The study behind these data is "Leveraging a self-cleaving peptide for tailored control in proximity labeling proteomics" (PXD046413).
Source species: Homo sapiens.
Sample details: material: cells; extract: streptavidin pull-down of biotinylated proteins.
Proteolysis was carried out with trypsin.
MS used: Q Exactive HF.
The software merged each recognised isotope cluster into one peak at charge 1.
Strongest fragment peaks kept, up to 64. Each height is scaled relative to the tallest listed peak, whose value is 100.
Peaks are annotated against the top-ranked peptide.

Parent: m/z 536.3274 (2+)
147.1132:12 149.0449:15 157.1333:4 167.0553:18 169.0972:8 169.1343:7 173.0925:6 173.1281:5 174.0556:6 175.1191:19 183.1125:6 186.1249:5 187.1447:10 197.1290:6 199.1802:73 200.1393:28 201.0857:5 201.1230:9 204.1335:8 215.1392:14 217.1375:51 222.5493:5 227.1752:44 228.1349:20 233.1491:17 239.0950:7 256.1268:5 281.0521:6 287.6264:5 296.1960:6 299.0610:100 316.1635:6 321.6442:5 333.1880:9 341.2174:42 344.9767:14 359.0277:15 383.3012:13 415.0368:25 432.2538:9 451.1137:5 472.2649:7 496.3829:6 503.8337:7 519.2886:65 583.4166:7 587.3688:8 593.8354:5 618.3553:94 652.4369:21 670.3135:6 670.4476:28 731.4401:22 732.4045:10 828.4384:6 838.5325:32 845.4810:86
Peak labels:
175.1191,y1 +R
333.1880,y3 +TG
432.2538,y4 +V
519.2886,y5 +S
618.3553,y6 +V
731.4401,y7 +I
845.4810,y8 +N
227.1752,b2 +LL
341.2174,b3 +N
316.1635,y3-17
199.1802,a2
173.1281,internal VT-28
183.1125,internal VT-18
200.1393,internal LN-28
201.1230,internal VT
228.1349,internal LN
Proposed peptide: LLNIVSVTGR
Probability: 0.99
PTMs: none
Chemical formula: C47H86N14O14
Calculated monoisotopic mass: 1070.6448 Da
Error: -4.2 ppm
Share of listed intensity explained: 50%
Bond coverage: 7 of 9
From protein: Kinase D-interacting substrate of 220 kDa (KIDINS220, Q9ULH0)
Residues: 942-951
Precursor neutral mass: 1070.640 Da